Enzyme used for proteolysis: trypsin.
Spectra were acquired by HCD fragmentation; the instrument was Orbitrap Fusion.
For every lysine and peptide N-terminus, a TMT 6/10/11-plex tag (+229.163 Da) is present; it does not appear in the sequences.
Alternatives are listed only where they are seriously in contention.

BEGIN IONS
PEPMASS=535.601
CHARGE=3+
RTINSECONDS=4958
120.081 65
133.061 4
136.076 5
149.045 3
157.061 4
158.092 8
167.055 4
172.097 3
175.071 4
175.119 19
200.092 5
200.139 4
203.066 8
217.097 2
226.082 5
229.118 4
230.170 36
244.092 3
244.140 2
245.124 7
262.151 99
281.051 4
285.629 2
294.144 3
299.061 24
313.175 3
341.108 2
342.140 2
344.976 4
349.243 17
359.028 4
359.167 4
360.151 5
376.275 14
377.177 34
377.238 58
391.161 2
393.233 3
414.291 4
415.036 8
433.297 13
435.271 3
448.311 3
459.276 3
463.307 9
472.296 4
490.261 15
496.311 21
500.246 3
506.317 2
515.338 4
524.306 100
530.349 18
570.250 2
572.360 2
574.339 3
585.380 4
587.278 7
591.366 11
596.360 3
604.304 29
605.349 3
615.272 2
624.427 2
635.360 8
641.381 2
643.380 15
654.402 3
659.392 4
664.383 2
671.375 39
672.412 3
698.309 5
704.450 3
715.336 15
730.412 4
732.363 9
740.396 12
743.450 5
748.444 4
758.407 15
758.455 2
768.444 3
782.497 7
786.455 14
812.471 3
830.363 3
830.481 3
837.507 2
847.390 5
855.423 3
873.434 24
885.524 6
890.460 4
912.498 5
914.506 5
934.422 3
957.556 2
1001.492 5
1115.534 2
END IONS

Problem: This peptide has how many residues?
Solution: 11 amino acid residues.

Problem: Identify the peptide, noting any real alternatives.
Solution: FFFSDQNIDSR
Conf.: 99%
Close rivals: none

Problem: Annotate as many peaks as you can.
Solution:
524.306	b2
262.151	y2
120.081	F immonium
377.238	b1
671.375	b3
230.170	whole tag
377.177	y3
604.304	y5
873.434	b5
496.311	a2
175.119	y1
349.243	a1
643.380	a3
758.407	b4
490.261	y4
715.336	y6-NH3
740.396	b4-H2O
732.363	y6
158.092	y1-NH3
203.066	SD internal
587.278	y5-NH3
245.124	y2-NH3
1001.492	b6
360.151	y3-NH3
847.390	y7
730.412	a4
359.167	y3-H2O
229.118	ID internal
175.071	SD-CO internal
934.422	y8
294.144	y5-NH3^2+
244.092	DQ internal
855.423	b5-H2O
830.363	y7-NH3
244.140	y2-H2O
1115.534	b7

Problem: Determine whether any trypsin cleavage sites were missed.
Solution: Count: 0.

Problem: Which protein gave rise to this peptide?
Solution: Rhea, isoform B (rhea, Q9VSL8), residues 205 to 215.

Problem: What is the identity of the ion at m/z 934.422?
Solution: The ion y8 accounts for m/z 934.422: the last 8 residues (SDQNIDSR), charge 1+.